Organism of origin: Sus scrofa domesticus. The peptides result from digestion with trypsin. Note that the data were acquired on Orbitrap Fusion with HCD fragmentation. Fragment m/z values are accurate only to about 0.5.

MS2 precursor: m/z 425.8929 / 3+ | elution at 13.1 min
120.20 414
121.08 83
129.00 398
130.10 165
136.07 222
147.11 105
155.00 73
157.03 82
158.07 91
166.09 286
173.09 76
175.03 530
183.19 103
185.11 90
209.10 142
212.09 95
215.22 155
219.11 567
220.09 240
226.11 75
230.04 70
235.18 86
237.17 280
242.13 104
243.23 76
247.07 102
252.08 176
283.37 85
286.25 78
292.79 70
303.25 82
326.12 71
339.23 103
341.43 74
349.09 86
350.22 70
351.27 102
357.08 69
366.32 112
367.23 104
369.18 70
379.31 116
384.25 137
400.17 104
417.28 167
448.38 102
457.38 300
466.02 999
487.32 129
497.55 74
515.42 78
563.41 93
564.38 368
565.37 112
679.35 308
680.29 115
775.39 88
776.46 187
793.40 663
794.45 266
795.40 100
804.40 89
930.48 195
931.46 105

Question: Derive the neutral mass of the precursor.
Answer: 1274.657 Da [(m/z − 1.00728) × 3].

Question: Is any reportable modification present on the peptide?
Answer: No, none.

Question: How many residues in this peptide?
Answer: It contains 10 residues.

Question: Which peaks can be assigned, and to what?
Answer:
175.03 y1
303.25 y2
417.28 y3
209.10 y3++
564.38 y4
679.35 y5
793.40 y6
930.48 y7
466.02 y7++
515.42 y8++
247.07 b2
242.13 b4++
487.32 b8++
158.07 y1-NH3
286.25 y2-NH3
775.39 y6-H2O
219.11 a2
120.20 immonium F
565.37 y4 isotope
680.29 y5 isotope
794.45 y6 isotope
931.46 y7 isotope

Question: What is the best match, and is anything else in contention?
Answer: VFVHNDFNKR [99%]

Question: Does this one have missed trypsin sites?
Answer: 1 (after K9).

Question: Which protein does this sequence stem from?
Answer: tryptase (LOC100515176, A0A8D1JED9), residues 235 to 244; the same sequence is also encoded elsewhere (other genes: 5).

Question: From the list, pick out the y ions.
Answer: y1, y2, y3, y4, y5, y6, y7 and y8.